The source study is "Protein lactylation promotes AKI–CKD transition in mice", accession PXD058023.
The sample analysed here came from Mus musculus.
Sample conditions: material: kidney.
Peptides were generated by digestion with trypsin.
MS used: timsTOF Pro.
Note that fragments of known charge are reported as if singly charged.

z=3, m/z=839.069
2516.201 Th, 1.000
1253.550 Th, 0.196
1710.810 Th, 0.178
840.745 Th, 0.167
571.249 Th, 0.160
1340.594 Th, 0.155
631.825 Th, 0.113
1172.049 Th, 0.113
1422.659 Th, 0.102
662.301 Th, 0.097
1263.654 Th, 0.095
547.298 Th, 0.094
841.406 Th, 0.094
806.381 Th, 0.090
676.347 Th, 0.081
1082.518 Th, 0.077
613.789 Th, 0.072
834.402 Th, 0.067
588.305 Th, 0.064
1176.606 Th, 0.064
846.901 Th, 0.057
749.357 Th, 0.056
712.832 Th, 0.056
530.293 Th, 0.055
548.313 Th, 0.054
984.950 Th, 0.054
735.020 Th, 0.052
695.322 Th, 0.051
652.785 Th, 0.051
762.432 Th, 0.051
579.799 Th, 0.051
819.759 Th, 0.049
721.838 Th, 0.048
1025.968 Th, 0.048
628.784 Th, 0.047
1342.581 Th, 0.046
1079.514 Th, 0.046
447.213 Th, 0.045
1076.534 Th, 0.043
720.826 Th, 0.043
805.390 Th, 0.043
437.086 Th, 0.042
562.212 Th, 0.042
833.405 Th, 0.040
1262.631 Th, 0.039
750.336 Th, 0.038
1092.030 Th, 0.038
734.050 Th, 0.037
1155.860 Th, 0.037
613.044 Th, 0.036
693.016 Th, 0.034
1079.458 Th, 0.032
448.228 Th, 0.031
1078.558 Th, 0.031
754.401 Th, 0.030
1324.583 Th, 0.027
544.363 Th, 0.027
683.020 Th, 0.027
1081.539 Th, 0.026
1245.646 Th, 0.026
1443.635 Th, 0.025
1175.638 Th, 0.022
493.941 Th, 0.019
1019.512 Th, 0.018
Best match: EQLEHAC(+57.02)SQGISVGK(+86.04)EEVLC(+57.02)R
Match probability: 0.40
Could also be: nothing close
Assignments:
- 448.228: y3
- 547.298: y4
- 579.799: y9-NH3++
- 588.305: y9++
- 631.825: y10++
- 676.347: y5
- 805.390: y6
- 833.405: precursor-NH3+++
- 846.901: b15-H2O++
- 984.950: b17++
- 1019.512: y7
- 1025.968: b18-NH3++
- 1076.534: y8
- 1082.518: b19-NH3++
- 1253.550: b11
- 1262.631: y10
- 1340.594: b12
- 1710.810: b15